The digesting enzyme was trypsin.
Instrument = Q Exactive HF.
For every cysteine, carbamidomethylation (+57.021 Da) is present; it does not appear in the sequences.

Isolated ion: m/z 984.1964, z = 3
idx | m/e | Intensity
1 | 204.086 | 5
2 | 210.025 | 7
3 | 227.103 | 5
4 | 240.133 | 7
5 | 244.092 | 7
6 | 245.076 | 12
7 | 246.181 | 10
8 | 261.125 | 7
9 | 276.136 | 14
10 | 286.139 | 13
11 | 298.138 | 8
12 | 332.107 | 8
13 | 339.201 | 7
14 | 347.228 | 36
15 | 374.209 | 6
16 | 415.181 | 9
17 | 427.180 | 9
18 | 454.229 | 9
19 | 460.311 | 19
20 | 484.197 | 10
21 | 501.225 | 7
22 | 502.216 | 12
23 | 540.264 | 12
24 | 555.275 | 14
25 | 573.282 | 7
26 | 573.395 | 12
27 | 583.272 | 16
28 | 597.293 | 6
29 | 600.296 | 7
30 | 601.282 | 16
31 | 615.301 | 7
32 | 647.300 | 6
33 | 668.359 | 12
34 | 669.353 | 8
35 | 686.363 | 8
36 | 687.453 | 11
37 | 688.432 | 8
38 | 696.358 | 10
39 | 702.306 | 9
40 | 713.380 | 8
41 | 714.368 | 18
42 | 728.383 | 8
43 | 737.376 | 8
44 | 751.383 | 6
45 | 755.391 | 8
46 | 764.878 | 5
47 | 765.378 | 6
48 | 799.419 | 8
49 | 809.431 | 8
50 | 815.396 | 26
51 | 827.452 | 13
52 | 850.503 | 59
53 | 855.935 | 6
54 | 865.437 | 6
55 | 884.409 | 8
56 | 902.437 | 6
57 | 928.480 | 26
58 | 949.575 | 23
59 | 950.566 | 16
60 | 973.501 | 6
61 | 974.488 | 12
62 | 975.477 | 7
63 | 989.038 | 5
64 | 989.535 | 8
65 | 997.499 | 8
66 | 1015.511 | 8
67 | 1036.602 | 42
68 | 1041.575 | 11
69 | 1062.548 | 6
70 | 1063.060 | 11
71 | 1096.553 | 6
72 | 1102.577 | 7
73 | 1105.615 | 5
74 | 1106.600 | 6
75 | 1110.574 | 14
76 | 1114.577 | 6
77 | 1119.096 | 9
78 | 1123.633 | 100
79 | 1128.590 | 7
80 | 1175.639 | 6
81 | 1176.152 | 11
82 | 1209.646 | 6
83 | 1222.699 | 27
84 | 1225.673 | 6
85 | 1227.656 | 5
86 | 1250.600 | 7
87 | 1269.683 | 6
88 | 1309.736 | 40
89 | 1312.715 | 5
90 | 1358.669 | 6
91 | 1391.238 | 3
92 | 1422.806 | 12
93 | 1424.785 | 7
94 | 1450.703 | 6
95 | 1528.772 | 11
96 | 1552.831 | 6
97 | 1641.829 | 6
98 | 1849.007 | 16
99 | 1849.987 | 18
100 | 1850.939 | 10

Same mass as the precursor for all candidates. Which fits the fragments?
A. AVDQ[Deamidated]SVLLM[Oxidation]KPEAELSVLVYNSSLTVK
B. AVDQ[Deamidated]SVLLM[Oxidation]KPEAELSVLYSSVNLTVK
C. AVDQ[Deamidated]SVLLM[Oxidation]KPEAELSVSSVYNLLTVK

Option C. Matched ions (b and y): 23 for A, 23 for B and 28 for C.

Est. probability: 98%
Assignments:
  227.103 internal PE
  245.076 internal DQ[Deamidated]
  246.181 y2
  261.125 internal LM[Oxidation]
  276.136 internal M[Oxidation]K
  286.139 b3
  298.138 internal PEA
  332.107 internal DQ[Deamidated]S
  347.228 y3
  374.209 internal LLM[Oxidation]
  415.181 b4
  427.180 internal PEAE
  460.311 y4
  484.197 b5-H2O
  502.216 b5
  540.264 internal PEAEL
  573.395 y5
  583.272 b6-H2O
  601.282 b6
  687.453 y6
  696.358 b7-H2O
  714.368 b7
  764.878 b14^2
  765.378 b14^2 isotope
  809.431 b8-H2O
  827.452 b8
  850.503 y7
  855.935 b16-H2O^2
  949.575 y8
  974.488 b9
  989.038 y18^2
  989.535 y18^2 isotope
  1036.602 y9
  1062.548 y19^2
  1102.577 b10
  1105.615 y10-H2O
  1106.600 y10-NH3
  1110.574 y20-NH3^2
  1119.096 y20^2
  1123.633 y10
  1175.639 y21^2
  1222.699 y11
  1309.736 y12
  1422.806 y13
  1528.772 b14
  1641.829 b15
  1849.007 y17